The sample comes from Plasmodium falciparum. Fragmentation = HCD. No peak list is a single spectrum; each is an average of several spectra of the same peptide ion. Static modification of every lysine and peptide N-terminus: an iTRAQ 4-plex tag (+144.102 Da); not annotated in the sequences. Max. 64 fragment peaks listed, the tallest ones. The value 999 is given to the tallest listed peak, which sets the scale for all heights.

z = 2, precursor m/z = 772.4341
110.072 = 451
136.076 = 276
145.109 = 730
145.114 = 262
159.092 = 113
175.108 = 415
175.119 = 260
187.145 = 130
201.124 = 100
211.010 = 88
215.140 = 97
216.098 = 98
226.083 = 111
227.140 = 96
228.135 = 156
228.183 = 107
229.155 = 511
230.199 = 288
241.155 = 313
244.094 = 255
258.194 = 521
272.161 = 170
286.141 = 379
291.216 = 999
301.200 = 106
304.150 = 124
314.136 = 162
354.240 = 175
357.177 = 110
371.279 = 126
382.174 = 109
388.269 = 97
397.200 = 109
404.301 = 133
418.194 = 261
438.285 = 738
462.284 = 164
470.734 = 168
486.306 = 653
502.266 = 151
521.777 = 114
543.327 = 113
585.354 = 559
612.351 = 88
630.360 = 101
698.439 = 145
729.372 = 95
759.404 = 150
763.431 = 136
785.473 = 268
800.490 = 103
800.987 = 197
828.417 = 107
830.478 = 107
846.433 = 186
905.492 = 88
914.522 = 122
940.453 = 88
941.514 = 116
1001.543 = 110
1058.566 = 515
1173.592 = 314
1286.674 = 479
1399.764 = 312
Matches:
- ILDGSESLFFK (0.99)
Molecular formula: C67[13C]6H114N14[15N]2O20 | Monoisotopic mass: 1542.8537 Da | Bond coverage: 10 of 10
Matched peaks:
145.109 cleaved tag
201.124 int(SL)
230.199 a1
258.194 b1
286.141 int(LDG)
291.216 y1
371.279 b2
438.285 y2
486.306 b3
543.327 b4
585.354 y3
612.351 b5-H2O
630.360 b5
698.439 y4
759.404 b6
763.431 prec-H2O++
785.473 y5
828.417 b7-H2O
846.433 b7
914.522 y6
941.514 b8-H2O
1001.543 y7
1058.566 y8
1173.592 y9
1286.674 y10